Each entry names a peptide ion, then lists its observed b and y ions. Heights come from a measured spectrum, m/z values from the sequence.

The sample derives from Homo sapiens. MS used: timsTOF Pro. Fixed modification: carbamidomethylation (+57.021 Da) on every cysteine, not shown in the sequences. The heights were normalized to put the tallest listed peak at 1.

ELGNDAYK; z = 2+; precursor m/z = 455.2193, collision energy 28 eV
310.176 : 0.70 y(2)
381.213 : 0.13 y(3)
496.240 : 0.23 y(4)
529.225 : 0.18 b(5)
610.283 : 0.68 y(5)
667.305 : 1.00 y(6)
780.389 : 0.29 y(7)

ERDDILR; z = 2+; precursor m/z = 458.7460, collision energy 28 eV
286.151 : 0.09 b(2)
288.203 : 0.09 y(2)
401.178 : 0.11 b(3)
401.287 : 0.16 y(3)
516.205 : 1.00 b(4)
516.314 : 0.16 y(4)
629.289 : 0.52 b(5)
631.341 : 0.46 y(5)
742.373 : 0.13 b(6)

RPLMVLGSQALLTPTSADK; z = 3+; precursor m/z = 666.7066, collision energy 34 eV
355.723 : 0.41 b(6)^2
384.233 : 0.36 b(7)^2
420.209 : 0.39 y(4)
427.749 : 0.25 b(8)^2
491.779 : 1.00 b(9)^2
498.286 : 0.17 b(4)
521.257 : 0.28 y(5)
527.297 : 0.71 b(10)^2
583.839 : 0.36 b(11)^2
597.354 : 0.44 b(5)
618.309 : 0.23 y(6)
710.438 : 0.26 b(6)
719.357 : 0.26 y(7)
767.460 : 0.21 b(7)
816.437 : 0.21 y(16)^2
832.441 : 0.45 y(8)
833.471 : 0.32 b(16)^2
854.492 : 0.23 b(8)
945.525 : 0.43 y(9)
982.550 : 0.21 b(9)
1016.562 : 0.19 y(10)
1053.587 : 0.20 b(10)
1166.671 : 0.17 b(11)

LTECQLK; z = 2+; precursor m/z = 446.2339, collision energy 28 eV
215.139 : 0.43 b(2)
388.255 : 0.24 y(3)
548.286 : 0.68 y(4)
632.271 : 0.27 b(5)
677.329 : 0.35 y(5)
778.376 : 1.00 y(6)

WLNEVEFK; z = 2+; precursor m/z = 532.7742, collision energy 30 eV
294.181 : 0.80 y(2)
423.224 : 0.58 y(3)
522.292 : 0.76 y(4)
651.335 : 1.00 y(5)
765.378 : 0.76 y(6)
878.462 : 0.53 y(7)

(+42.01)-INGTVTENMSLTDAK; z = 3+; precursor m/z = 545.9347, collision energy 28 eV
270.145 : 0.57 b(2)
333.177 : 1.00 y(3)
757.373 : 0.40 b(7)
765.381 : 0.44 y(7)
871.416 : 0.78 b(8)
879.424 : 0.85 y(8)
1008.467 : 0.32 y(9)